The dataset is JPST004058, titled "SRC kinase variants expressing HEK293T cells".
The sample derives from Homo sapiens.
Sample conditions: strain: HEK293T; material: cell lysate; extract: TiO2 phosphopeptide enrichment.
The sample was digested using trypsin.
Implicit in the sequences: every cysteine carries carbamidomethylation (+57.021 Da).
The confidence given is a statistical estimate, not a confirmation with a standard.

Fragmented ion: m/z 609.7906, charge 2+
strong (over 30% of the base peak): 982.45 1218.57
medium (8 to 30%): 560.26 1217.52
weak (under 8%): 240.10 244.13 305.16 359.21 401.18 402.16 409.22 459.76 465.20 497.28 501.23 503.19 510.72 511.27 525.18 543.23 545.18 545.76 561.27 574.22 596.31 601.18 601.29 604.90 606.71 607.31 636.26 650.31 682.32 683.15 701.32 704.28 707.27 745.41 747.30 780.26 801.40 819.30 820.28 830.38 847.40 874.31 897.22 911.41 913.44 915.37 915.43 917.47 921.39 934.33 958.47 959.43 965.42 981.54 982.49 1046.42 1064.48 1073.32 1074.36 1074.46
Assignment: HVATEYQENK
Probability correct: 0.90
PTMs: none; Molecular formula: C52H79N15O19; Calculated mass: 1217.5677 Da; Precursor mass error: -0.8 ppm; Bonds covered: 4 of 9; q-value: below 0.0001; From protein: Chromosome-associated kinesin KIF4A (KIF4A, O95239); Residues: 1195-1204
Peak identities: 1218.57 [precursor], 982.45 [y8], 965.42 [y8-NH3], 601.29 [precursor-NH3++], 911.41 [y7], 409.22 [b4], 244.13 [y2-NH3], 1064.48 [y9-NH3], 701.32 [b6], 501.23 [y4-NH3]